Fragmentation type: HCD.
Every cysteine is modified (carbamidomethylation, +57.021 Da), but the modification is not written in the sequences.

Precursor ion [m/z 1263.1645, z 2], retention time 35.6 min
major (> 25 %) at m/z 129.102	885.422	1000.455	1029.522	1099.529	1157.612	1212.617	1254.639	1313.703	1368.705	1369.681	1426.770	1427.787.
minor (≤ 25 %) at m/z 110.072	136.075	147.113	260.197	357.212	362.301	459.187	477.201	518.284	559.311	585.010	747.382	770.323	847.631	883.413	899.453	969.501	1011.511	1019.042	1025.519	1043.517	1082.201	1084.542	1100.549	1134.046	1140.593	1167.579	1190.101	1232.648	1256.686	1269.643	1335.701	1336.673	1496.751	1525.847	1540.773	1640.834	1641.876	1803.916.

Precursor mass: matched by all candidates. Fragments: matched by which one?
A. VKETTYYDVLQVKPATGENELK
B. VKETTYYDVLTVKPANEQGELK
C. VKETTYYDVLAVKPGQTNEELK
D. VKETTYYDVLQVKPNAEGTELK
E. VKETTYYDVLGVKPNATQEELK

It's E: VKETTYYDVLGVKPNATQEELK. Matching b and y ions: 13 for A, 13 for B, 14 for C, 14 for D and 20 for E.

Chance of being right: 0.99
Ions assigned:
y1-H2O	129.10
Y immonium	136.08
y1	147.11
y2	260.20
b3	357.21
y4	518.28
b5	559.31
y6	747.38
b7	885.42
b8	1000.46
y9-H2O	1011.51
y18-H2O^2	1025.52
y9	1029.52
b9	1099.53
y10-NH3	1140.59
y10	1157.61
b21^2	1190.10
b10	1212.62
p-NH3^2	1254.64
y11	1256.69
b11	1269.64
y12	1313.70
b12	1368.71
y13	1426.77
y14	1525.85
y16	1803.92